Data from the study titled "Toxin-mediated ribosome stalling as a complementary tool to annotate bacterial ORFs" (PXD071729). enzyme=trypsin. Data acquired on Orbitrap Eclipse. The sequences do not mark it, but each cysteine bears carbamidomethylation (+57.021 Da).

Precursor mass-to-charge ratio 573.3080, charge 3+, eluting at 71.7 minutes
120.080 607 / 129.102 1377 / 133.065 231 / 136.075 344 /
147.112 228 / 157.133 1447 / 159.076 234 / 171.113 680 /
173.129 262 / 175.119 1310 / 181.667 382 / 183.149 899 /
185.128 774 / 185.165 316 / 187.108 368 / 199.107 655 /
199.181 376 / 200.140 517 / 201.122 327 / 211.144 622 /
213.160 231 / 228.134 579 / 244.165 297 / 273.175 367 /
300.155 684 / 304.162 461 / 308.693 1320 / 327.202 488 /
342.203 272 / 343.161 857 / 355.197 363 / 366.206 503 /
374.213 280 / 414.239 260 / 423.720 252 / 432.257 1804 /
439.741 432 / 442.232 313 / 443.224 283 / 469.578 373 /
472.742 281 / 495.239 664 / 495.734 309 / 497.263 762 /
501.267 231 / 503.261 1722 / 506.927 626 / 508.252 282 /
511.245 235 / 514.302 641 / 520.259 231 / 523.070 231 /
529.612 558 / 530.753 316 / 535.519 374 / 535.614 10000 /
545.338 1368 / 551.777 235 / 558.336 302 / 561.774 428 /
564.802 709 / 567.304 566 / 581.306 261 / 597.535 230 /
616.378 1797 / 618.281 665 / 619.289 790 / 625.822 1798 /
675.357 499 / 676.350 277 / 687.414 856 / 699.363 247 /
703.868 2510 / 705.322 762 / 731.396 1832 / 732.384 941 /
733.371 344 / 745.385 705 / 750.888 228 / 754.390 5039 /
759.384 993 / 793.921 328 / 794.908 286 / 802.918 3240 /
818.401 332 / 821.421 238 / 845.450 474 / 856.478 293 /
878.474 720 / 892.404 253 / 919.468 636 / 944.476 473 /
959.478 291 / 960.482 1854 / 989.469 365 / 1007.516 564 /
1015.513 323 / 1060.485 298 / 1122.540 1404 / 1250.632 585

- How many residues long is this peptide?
  Length: 15 residues.

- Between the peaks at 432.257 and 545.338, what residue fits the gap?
  The observed gap, 113.081, agrees with the residue mass of leucine or isoleucine (L/I), 113.084.

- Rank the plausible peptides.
  LPTGVKDEFDALKER
Confidence in the match: 0.99

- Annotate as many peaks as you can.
  120.080 immonium F, 159.076 internal TG, 171.113 internal PT-CO, 175.119 y1, 183.149 a2, 199.107 internal PT, 211.144 b2, 273.175 y4++, 304.162 y2, 308.693 y5++, 355.197 internal PTGV, 366.206 y6++, 432.257 y3, 439.741 y7++, 469.578 y12+++, 503.261 y13+++, 535.614 y14+++, 545.338 y4, 551.777 b10++, 561.774 y9++, 567.304 prec-H2O+++, 616.378 y5, 625.822 y10++, 675.357 y11++, 699.363 b13-NH3++, 703.868 y12++, 745.385 y13-H2O++, 754.390 y13++, 802.918 y14++, 878.474 y7, 1007.516 y8, 1122.540 y9, 1250.632 y10
Likely also present: AIDLIDEAGAR/2 at m/z 572.30, with 185.128 b2, 300.155 b3, 374.213 y4, 618.281 y6, 959.478 y9